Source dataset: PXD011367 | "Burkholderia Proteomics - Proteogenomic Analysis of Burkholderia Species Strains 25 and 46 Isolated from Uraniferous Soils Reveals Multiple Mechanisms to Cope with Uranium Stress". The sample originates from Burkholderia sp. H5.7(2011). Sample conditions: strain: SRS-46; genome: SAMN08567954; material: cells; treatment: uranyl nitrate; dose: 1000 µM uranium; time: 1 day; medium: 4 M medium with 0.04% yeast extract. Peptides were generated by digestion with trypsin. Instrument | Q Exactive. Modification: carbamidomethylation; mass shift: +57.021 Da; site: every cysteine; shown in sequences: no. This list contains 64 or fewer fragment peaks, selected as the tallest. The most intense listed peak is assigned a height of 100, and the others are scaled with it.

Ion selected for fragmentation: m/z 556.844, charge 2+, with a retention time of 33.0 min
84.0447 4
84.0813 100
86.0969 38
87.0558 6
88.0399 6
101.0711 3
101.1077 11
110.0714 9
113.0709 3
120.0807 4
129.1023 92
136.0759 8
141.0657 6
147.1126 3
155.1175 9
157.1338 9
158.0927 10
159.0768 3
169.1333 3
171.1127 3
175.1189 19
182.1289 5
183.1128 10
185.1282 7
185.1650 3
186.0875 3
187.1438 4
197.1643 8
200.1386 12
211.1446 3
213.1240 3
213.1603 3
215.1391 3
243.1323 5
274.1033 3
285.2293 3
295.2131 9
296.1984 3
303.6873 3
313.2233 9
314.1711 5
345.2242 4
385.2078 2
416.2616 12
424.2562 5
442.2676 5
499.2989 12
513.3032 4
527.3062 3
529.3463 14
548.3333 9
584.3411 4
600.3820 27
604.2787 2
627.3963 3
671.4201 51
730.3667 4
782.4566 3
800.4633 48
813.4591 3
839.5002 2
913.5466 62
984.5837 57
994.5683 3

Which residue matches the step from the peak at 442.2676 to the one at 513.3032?
Taking the difference yields 71.0356, in agreement with alanine (A), residue mass 71.0371.

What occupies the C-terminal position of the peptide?
Arginine [R].

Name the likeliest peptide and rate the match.
KALEAAIAAVR (0.99)

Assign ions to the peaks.
mz,ion
84.0447,immonium E-H2O
84.0813,immonium K-NH3
86.0969,immonium L/I
101.1077,a_1
157.1338,AL-CO internal
158.0927,y_1-NH3
171.1127,AV internal
175.1189,y_1
182.1289,b_2-H2O
183.1128,b_2-NH3
185.1282,AL internal
200.1386,b_2
215.1391,LE-CO internal
243.1323,LE internal
285.2293,a_3
295.2131,b_3-H2O
296.1984,b_3-NH3
313.2233,b_3
314.1711,ALE internal
345.2242,y_3
385.2078,ALEA internal
416.2616,y_4
424.2562,b_4-H2O
442.2676,b_4
513.3032,b_5
529.3463,y_5
548.3333,precursor-NH3++
584.3411,b_6
600.3820,y_6
671.4201,y_7
782.4566,y_8-H2O
800.4633,y_8
839.5002,b_9
913.5466,y_9
984.5837,y_10

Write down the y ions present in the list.
y1, y3, y4, y5, y6, y7, y8, y9 and y10.